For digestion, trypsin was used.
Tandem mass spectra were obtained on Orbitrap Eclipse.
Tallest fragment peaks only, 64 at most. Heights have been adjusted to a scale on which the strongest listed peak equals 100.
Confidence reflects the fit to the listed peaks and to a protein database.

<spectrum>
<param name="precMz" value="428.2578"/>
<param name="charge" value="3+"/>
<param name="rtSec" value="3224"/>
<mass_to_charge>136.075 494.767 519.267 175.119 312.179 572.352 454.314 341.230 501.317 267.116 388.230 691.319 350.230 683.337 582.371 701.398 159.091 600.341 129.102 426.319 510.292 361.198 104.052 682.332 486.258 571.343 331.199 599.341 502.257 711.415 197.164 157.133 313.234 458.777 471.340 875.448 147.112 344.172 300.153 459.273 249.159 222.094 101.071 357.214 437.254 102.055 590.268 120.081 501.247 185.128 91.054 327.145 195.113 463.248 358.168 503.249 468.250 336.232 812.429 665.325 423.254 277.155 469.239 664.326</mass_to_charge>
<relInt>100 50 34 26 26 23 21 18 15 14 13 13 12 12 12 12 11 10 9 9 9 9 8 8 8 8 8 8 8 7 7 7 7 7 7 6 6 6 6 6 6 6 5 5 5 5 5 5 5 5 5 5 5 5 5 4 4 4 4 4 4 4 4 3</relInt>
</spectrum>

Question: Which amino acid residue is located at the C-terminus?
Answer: Arginine, symbol R.

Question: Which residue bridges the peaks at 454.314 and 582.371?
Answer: A difference of 128.057 is observed; it matches glutamine (Q), residue mass 128.059.

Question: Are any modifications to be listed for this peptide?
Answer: No, nothing to report.

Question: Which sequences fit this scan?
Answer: RALLQEALNVR [firm]

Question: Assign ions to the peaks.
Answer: {"immonium Q": 101.07, "immonium E": 102.06, "y1": 175.12, "a3": 313.23, "b3": 341.23, "y3": 388.23, "a4": 426.32, "b4": 454.31, "y4": 501.32, "y5": 572.35, "b5": 582.37, "y6": 701.40, "b6": 711.42, "y7-NH3": 812.43}

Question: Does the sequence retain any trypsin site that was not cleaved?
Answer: 1 skipped, after R1.